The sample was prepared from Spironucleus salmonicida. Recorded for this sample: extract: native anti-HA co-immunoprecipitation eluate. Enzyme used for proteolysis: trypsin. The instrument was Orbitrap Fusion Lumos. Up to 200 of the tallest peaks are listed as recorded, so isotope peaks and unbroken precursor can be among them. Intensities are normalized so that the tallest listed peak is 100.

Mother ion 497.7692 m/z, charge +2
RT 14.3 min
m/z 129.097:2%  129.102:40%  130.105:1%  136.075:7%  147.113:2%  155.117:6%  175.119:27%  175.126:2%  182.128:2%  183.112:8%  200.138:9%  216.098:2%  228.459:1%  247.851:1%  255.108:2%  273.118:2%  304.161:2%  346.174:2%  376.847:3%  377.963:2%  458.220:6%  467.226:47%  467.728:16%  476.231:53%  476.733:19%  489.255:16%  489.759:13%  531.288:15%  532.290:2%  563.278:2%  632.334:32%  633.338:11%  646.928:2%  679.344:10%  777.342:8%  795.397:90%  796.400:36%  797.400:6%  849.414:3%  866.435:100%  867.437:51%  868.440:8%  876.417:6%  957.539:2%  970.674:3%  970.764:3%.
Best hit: KAYTNIER
ID confidence: almost certain
Molecular formula: C43H71N13O14 | Theoretical neutral mass: 993.5243 Da | Error: -0.5 ppm | Intensity explained: 66% | Cleavages seen: 6 of 7 | Organism: Spironucleus salmonicida | Neutral mass: 993.524 Da | Order not fixed by the main ion series: N5-I6
Fragment assignments:
imm. Y: 136.075
y1: 175.119
b2-H2O: 182.128
b2-NH3: 183.112
b2: 200.138
int TN: 216.098
y2: 304.161
b3-NH3: 346.174
int TNIE: 458.220
p-NH3²⁺: 489.255
p-NH3²⁺ 13C: 489.759
y4: 531.288
y4 13C: 532.290
y5: 632.334
y5 13C: 633.338
y6: 795.397
y6 13C: 796.400
y6 13C2: 797.400
y7-NH3: 849.414
y7: 866.435
y7 13C: 867.437
y7 13C2: 868.440